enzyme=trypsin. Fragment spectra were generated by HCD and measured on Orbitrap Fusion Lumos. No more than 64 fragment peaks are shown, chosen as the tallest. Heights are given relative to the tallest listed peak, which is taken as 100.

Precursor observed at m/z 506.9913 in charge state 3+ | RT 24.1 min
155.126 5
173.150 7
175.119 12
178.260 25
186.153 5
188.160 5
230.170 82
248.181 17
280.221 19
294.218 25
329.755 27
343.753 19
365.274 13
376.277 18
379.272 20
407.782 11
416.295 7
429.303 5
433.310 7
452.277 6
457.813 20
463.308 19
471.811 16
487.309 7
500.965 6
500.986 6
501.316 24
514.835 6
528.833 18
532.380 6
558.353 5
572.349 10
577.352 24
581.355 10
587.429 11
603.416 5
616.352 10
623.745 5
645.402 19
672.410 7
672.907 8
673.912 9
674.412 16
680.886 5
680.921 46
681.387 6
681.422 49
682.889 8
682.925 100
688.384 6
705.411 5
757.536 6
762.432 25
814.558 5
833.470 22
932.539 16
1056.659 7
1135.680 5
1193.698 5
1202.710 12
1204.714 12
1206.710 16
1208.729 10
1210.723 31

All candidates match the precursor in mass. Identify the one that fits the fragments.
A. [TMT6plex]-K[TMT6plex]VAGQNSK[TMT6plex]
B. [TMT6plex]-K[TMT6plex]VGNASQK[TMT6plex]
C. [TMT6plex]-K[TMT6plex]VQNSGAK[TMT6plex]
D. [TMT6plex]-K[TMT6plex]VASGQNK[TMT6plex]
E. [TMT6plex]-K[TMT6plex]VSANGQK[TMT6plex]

Answer: A, [TMT6plex]-K[TMT6plex]VAGQNSK[TMT6plex]. Series b and y, matched ions: 18 for A, 7 for B, 10 for C, 10 for D and 7 for E.

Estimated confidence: 0.99
Marked peaks:
230.170 → intact tag
294.218 → b1 2+
343.753 → b2 2+
376.277 → y1
379.272 → b3 2+
407.782 → b4 2+
463.308 → y2
471.811 → b5 2+
500.986 → p-H2O 3+
501.316 → p-NH3 3+
528.833 → b6 2+
572.349 → b7 2+
577.352 → y3
587.429 → b1
688.384 → y4-NH3
705.411 → y4
757.536 → b3
762.432 → y5
814.558 → b4
833.470 → y6
932.539 → y7
1056.659 → b6